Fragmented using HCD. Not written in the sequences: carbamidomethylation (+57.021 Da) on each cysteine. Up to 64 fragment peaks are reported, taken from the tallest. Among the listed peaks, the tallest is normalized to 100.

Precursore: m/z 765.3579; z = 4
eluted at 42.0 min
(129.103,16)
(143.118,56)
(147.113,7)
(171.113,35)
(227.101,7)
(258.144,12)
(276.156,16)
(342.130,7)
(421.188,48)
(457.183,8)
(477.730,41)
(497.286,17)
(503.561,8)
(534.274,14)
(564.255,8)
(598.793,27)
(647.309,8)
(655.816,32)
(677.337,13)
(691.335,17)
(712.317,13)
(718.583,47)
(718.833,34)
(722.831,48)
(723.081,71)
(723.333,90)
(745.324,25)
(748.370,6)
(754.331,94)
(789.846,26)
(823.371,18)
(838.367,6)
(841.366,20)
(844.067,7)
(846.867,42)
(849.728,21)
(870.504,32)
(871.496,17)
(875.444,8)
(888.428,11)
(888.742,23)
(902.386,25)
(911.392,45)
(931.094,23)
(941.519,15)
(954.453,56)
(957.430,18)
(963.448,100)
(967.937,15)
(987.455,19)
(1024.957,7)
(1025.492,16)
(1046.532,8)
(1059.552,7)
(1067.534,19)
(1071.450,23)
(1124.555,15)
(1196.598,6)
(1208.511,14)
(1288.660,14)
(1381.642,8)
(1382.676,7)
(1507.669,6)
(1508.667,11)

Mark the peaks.
* 147.113 = y1
* 276.156 = y2
* 712.317 = y6
* 841.366 = y7
* 421.188 = y7 2+
* 1071.450 = y9
* 1208.511 = y10
* 1507.669 = y13
* 754.331 = y13 2+
* 789.846 = y14 2+
* 846.867 = y15 2+
* 911.392 = y16 2+
* 967.937 = y17 2+
* 849.728 = y22 3+
* 931.094 = y24 3+
* 963.448 = y25 3+
* 722.831 = y25 4+
* 171.113 = b2
* 1124.555 = b10
* 875.444 = b16 2+
* 129.103 = y1-H2O
* 258.144 = y2-H2O
* 745.324 = y13-H2O 2+
* 838.367 = y15-NH3 2+
* 902.386 = y16-H2O 2+
* 143.118 = a2
* 227.101 = internal PE
* 342.130 = internal PED
* 723.081 = y25 4+ isotope
* 723.333 = y25 4+ 2nd isotope
* 1508.667 = y13 isotope

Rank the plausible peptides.
VAPEDLRDDIIENAPTTHTEEYSGEEK - firm, 99%